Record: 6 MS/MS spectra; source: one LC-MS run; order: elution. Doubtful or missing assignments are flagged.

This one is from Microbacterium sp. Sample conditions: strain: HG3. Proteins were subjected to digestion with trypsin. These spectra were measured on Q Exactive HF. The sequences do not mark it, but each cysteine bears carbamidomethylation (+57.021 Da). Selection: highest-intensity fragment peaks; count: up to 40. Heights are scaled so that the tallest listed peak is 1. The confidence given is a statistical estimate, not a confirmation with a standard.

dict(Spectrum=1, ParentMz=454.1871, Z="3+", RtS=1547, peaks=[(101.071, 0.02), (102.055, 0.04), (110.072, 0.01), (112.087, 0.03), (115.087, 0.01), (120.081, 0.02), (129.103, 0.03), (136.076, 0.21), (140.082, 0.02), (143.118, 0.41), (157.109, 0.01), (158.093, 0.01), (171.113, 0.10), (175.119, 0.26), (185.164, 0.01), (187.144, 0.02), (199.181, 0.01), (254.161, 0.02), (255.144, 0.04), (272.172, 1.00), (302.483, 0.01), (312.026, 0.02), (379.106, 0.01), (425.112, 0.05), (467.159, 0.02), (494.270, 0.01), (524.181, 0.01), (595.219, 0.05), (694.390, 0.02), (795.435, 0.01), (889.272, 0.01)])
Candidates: no reliable match

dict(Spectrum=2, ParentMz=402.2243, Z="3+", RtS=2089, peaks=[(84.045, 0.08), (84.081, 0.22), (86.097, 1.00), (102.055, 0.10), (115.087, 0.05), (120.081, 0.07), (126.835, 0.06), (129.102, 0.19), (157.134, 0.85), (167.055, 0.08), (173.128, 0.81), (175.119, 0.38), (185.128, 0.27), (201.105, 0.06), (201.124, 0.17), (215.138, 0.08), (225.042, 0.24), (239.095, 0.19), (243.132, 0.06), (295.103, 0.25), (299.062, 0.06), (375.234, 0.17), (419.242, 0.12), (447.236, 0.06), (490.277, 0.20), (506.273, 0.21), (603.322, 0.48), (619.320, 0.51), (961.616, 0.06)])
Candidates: unassigned

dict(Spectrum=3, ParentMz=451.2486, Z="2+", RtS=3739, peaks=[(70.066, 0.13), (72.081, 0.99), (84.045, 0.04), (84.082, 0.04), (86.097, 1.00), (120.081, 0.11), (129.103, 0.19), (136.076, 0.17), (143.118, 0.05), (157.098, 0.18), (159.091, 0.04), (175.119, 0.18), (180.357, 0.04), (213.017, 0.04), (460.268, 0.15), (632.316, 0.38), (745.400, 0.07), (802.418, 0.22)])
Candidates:
- VGLGDWVR | fairly confident, 90%
Fragment ions: imm V 72.08; imm L/I 86.10; a2 129.10; b2 157.10; imm W 159.09; y1 175.12; y3 460.27; y5 632.32; y6 745.40; y7 802.42

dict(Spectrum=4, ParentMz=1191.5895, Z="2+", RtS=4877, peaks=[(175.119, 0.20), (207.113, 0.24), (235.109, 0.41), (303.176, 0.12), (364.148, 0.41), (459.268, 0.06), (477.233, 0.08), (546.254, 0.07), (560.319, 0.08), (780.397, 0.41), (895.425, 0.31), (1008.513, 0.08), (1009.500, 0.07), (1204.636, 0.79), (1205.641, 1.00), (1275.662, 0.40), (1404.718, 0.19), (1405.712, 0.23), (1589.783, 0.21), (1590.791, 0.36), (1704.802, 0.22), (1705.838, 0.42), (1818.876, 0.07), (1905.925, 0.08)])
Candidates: no confident match
Several fragments fit a peptide of similar m/z: AYELSLDGQEAPVIDGYTGVQR, charge 2, m/z 1191.09; its peaks: y1 175.12; b2 235.11; y2 303.18; b3 364.15; y4 459.27; b4 477.23; y5 560.32; y7 780.40; y8 895.43; y9 1008.51; y11 1204.64; y12 1275.66; y13 1404.72; y15 1589.78

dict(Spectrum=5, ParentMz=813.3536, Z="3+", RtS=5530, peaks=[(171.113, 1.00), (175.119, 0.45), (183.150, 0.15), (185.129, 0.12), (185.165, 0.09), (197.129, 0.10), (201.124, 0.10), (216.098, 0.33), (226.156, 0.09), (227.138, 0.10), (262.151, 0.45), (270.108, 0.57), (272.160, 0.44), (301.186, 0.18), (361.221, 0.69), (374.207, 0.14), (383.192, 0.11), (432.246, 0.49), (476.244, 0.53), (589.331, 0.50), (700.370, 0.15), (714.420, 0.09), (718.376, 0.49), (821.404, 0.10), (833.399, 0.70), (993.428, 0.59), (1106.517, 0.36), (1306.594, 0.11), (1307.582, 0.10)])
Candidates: no peptide assigned

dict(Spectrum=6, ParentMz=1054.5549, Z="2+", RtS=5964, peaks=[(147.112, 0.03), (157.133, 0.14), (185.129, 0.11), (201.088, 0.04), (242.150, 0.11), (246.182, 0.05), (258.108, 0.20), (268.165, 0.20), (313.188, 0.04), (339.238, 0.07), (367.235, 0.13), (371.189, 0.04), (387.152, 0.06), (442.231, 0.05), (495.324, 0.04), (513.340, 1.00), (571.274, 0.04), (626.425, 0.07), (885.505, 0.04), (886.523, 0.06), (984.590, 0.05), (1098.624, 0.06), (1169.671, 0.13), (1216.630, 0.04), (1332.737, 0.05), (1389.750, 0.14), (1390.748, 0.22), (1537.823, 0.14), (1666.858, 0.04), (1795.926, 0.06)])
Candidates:
- ADALATWLIELELDIEHR | tentative, 60%
- other | tentative, 40%
Fragment ions: b3 258.11; b4 371.19; b5 442.23; y13 1666.86